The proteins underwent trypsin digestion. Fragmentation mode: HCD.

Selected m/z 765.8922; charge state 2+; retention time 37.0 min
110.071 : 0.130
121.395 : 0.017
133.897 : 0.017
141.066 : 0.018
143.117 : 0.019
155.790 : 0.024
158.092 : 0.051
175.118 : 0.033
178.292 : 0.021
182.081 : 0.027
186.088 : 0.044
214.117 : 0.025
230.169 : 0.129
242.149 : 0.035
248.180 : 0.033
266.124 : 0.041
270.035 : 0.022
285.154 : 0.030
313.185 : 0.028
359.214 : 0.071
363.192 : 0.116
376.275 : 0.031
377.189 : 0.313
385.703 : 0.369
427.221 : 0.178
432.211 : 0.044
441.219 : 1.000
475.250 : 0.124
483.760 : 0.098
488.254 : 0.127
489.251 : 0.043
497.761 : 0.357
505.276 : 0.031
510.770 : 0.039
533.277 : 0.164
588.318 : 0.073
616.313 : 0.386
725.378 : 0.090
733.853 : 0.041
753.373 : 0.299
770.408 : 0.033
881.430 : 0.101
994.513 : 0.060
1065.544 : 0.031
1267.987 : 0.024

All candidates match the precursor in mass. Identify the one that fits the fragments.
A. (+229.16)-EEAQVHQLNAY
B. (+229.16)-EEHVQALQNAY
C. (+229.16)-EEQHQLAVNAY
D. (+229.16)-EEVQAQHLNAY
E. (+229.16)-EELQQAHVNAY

Select C ((+229.16)-EEQHQLAVNAY). A count of matched b and y ions gives 3 for A, 3 for B, 11 for C, 3 for D and 5 for E.

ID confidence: firm
Fragment annotation:
| m/z | ion |
|---|---|
| 110.071 | Imm-H |
| 158.092 | int(NA-CO) |
| 182.081 | y1+ |
| 186.088 | int(NA) |
| 214.117 | int(VN) |
| 230.169 | cleaved tag |
| 242.149 | int(QL) |
| 266.124 | int(QH) |
| 285.154 | int(AVN) |
| 313.185 | int(QLA) |
| 359.214 | b1+ |
| 432.211 | b5-H2O++ |
| 441.219 | b5++ |
| 488.254 | b2+ |
| 489.251 | b6-NH3++ |
| 497.761 | b6++ |
| 533.277 | b7++ |
| 588.318 | a3+ |
| 616.313 | b3+ |
| 725.378 | a4+ |
| 753.373 | b4+ |
| 881.430 | b5+ |
| 994.513 | b6+ |
| 1065.544 | b7+ |